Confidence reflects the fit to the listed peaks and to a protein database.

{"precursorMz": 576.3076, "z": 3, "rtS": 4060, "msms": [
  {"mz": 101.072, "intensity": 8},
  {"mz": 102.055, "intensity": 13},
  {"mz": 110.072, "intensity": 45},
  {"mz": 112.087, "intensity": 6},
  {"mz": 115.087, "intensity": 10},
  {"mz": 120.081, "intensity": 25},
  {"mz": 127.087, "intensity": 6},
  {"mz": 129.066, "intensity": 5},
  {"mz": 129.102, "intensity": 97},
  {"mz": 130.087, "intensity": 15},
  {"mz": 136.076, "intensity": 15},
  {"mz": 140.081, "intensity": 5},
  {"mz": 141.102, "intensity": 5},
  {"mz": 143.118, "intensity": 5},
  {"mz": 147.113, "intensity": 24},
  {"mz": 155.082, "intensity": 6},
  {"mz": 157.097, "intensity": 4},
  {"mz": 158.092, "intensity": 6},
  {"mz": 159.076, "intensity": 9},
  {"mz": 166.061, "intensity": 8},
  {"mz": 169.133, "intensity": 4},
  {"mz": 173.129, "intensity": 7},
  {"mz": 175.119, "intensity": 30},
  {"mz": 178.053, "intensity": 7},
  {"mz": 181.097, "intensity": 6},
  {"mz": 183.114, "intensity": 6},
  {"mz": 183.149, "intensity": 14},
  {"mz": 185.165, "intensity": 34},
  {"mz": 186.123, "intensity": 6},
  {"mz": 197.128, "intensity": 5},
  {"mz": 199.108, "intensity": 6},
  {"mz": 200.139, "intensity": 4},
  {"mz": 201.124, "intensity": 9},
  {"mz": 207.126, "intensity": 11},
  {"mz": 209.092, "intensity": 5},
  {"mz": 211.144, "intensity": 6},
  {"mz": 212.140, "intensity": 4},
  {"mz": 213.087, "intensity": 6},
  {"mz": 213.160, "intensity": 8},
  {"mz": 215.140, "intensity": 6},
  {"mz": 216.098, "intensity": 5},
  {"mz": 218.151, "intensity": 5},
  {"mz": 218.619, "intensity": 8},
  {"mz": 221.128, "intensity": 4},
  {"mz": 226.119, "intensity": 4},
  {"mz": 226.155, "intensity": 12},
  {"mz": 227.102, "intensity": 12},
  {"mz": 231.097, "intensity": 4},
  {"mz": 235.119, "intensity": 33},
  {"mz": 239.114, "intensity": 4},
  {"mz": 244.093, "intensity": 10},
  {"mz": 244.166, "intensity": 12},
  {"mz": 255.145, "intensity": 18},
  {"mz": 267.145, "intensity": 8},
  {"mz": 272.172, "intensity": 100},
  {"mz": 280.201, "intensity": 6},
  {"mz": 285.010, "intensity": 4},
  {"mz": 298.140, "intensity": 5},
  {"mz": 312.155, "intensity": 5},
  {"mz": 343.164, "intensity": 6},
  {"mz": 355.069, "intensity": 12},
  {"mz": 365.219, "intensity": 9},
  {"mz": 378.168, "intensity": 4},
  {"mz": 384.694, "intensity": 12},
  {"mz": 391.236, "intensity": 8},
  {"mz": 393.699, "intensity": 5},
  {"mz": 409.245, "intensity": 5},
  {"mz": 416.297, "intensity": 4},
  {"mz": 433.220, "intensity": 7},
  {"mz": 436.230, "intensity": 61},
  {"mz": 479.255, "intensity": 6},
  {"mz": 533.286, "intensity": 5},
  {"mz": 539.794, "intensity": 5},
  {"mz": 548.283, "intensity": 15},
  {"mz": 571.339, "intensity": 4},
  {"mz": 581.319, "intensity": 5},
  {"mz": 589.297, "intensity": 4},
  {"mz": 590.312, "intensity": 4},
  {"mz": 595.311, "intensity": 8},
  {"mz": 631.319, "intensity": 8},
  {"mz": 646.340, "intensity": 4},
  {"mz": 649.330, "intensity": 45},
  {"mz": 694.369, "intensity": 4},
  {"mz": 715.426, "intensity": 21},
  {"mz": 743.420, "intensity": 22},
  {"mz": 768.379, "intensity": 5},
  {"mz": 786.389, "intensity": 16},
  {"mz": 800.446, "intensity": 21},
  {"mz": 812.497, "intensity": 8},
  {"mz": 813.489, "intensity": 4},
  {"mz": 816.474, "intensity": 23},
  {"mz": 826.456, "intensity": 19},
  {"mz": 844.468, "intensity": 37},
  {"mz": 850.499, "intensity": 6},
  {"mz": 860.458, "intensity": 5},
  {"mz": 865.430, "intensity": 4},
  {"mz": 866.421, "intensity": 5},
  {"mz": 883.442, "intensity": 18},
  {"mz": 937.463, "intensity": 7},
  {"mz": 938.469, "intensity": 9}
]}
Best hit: (-17.03)-QPARPPLTPHTFEPR 0.99
Modified residues: cyclisation to pyroglutamate on the N-terminus
Precursor mass error: +3.4 ppm
Share of listed intensity explained: 59%
Source protein: Signal-induced proliferation-associated protein 1 (SIPA1, Q96FS4)
Organism: Homo sapiens
Annotated peaks: y1 175.119, y2 272.172, y4 548.283, y5 649.330, y6 786.389, y6^2 393.699, y7 883.442, y11^2 646.340, b2 209.092, b4 436.230, b4^2 218.619, b5 533.286, b5^2 267.145, b7 743.420, b8 844.468, b10^2 539.794, b11^2 590.312, y1-17 158.092, y2-17 255.145, y5-18 631.319, y6-18 768.379, y6-18^2 384.694, y7-18 865.430, y7-17 866.421, y7-18^2 433.220, b8-18 826.456, a2 181.097, a7 715.426, a8 816.474, int(PL-28) 183.149, int(LT-18) 197.128, int(TP) 199.108, int(PH-28) 207.126, int(PL) 211.144, int(LT) 215.140, int(EP) 227.102, int(PH) 235.119, int(HT) 239.114, int(TFE) 378.168, int(PPLT) 409.245, immonium Q 101.072, immonium E 102.055, immonium H 110.072, immonium R-17 112.087, immonium F 120.081

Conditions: The sample analysed here came from Homo sapiens. The sample: material: peripheral blood mononuclear cells; treatment: inflammatory stimulation; extract: nuclear proteins; method: Q Exactive LC-MS/MS. The enzyme used for digestion was trypsin. Fragmentation = HCD.